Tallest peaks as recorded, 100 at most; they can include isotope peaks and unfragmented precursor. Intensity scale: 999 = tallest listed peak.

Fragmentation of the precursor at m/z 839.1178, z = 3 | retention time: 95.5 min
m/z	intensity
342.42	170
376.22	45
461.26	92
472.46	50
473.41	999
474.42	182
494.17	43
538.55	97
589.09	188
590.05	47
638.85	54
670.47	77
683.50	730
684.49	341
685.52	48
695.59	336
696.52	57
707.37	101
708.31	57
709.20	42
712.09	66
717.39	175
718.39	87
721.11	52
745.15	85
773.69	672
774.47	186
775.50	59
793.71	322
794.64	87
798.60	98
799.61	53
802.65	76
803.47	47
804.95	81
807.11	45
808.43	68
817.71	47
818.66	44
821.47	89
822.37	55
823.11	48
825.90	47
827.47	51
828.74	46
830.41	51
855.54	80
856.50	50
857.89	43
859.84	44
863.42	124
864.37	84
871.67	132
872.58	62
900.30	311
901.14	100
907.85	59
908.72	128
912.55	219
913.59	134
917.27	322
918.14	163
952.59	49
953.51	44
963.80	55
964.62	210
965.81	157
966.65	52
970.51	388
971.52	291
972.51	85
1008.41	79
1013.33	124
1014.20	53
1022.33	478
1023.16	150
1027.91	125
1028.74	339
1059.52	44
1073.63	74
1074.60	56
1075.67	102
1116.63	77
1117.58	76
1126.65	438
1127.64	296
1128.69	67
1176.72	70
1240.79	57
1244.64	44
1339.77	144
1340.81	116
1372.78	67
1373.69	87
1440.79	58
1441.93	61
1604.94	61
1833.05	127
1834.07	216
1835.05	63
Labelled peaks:
342.42	y4^2
376.22	y1
461.26	b4
473.41	y2
474.42	y2 isotope
538.55	y8^2
589.09	y9^2
670.47	b13^2
683.50	y4
684.49	y4 isotope
695.59	y11^2
712.09	b14-18^2
717.39	b6
718.39	b6 isotope
721.11	b14^2
745.15	y12^2
773.69	y13^2
793.71	b15-18^2
798.60	y5
799.61	y5 isotope
802.65	b15^2
823.11	y14^2
855.54	y6
856.50	y6 isotope
871.67	y15^2
900.30	y16^2
912.55	y7
913.59	y7 isotope
917.27	b18^2
952.59	b9-18
970.51	b9
971.52	b9 isotope
1013.33	b20-18^2
1022.33	b20^2
1027.91	y18^2
1075.67	y8
1126.65	b11
1127.64	b11 isotope
1240.79	b12
1339.77	b13
1340.81	b13 isotope
1372.78	y11-17
1440.79	b14
1441.93	b14 isotope
1833.05	b18
Proposed sequence: YTPVQQGPVGVNVTYGGDPIPK[+229.1629]
Confidence: almost certain
Formula: C112[13C]4H180N27[15N]O34; Mass error: -0.2 ppm; Bond coverage: 16 of 21; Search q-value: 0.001; Species: Homo sapiens

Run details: The sample under study is from Homo sapiens. Sample details: material: GFP-trap pulldown from cultured cells; treatment: GFP-trap pull-down; method: TMT 10plex, high-pH fractionated, SPS-MS3, Proteome Discoverer result file. The digestion used trypsin. MS/MS fragmentation: CID. MS2 resolution: low (0.5 m/z tolerance).